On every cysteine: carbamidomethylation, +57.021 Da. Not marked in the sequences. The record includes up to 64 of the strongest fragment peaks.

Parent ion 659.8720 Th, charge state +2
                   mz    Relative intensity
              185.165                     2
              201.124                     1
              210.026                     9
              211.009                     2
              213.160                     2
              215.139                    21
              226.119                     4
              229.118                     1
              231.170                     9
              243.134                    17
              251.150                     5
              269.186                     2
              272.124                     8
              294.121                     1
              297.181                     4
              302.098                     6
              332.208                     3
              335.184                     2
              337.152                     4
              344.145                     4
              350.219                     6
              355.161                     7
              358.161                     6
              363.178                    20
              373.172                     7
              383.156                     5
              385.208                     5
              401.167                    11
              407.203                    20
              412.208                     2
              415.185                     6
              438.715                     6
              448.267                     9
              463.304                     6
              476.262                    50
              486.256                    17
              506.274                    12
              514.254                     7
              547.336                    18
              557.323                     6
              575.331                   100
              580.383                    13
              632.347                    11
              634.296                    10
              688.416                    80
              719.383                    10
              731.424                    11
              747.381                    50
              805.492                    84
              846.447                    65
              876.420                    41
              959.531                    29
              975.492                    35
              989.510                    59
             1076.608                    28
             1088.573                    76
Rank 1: IEDGVPQHLVLV
ID confidence: 99%
Formula: C60H99N15O18
Monoisotopic mass: 1317.7293 Da
Precursor error: +0.1 ppm
Intensity explained: 66%
Cleavages seen: 8 of 11
Organism: Homo sapiens
Measured neutral mass: 1317.729 Da
Cleavage: one end was not made by the enzyme
Order not shown by the fragments: I1-E2, P6-Q7, L11-V12
Matched peaks: y2-H2O 213.160, a2 215.139, y2 231.170, b2 243.134, internal DGV 272.124, internal EDG 302.098, internal HLV 350.219, b3 358.161, internal PQH 363.178, internal EDGV 401.167, b4 415.185, b8²⁺ 438.715, internal HLVL 463.304, internal PQHL 476.262, b9-H2O²⁺ 486.256, b5 514.254, internal PQHLV 575.331, y5 580.383, internal PQHLVL 688.416, y7 805.492, b8 876.420, b9 989.510, y10 1076.608, b10 1088.573

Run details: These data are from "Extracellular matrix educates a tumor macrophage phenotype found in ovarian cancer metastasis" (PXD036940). Species sampled: Homo sapiens. Experimental condition: clinical group: ovarian cancer metastasis; extract: ECM enrichment, urea solubilization, trypsin digest. For digestion, trypsin was used. Recorded on Q Exactive.